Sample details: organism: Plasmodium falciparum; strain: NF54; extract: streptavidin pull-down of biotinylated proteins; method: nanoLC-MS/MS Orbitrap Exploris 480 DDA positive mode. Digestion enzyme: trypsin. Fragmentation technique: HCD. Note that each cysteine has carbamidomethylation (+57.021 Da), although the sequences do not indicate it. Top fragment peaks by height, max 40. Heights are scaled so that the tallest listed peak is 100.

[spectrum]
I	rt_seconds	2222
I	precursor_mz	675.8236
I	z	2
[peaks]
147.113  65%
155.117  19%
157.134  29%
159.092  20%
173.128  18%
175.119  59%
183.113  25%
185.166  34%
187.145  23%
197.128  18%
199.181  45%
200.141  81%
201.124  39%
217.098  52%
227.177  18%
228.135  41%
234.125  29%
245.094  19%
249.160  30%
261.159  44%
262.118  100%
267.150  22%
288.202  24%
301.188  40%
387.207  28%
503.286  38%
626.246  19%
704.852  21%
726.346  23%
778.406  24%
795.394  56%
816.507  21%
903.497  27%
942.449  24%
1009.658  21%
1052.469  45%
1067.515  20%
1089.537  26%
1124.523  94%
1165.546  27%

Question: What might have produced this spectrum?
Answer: FNFFYEIENK, probability 0.99

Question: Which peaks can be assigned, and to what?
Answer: y1 147.113; y2 261.159; y4 503.286; y6 795.394; y7 942.449; y8 1089.537; b2 262.118; b2-NH3 245.094; a2 234.125